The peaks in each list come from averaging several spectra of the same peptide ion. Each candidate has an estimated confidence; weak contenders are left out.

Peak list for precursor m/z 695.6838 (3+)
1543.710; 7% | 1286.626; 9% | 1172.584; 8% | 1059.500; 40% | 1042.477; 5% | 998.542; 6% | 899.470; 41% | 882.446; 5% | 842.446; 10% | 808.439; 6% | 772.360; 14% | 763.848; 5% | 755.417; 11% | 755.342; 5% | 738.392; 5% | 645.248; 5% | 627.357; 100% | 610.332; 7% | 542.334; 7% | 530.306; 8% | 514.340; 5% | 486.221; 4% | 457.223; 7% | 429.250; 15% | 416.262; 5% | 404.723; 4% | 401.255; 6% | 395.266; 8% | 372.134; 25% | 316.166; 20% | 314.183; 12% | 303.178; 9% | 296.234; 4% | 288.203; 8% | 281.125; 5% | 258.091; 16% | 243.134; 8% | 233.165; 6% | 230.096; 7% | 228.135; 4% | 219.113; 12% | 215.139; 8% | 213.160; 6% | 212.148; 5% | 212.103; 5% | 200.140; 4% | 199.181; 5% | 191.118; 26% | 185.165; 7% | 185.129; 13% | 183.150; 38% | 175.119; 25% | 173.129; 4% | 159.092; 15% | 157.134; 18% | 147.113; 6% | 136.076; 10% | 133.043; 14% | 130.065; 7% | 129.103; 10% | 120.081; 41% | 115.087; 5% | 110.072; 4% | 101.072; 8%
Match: AFPIIPC(+57.02)NLC(+57.02)GSQPNLQR
Confidence in the match: secure
Elemental formula: C90H145N27O26S2
Explained intensity: 70%
Assignments:
101.072: immonium Q
120.081: immonium F
133.043: immonium C(cam)
175.119: y1
191.118: a2
200.140: internal-NL-CO
212.103: internal-PN
219.113: b2
228.135: internal-NL
230.096: internal-PC(+57.02)-CO
258.091: internal-PC(+57.02)
303.178: y2
314.183: y5++
316.166: b3
372.134: internal-PC(+57.02)N
401.255: a4
416.262: y3
429.250: b4
514.340: a5
530.306: y4
542.334: b5
610.332: y5-NH3
627.357: y5
645.248: internal-PC(+57.02)NLC(+57.02)
738.392: y6-NH3
755.417: y6
763.848: y13-NH3++
772.360: y13++
842.446: y7
882.446: y8-NH3
899.470: y8
1042.477: y9-NH3
1059.500: y9
1172.584: y10
1286.626: y11
1543.710: y13

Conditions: Organism(s): Escherichia coli. The method of fragmentation was HCD.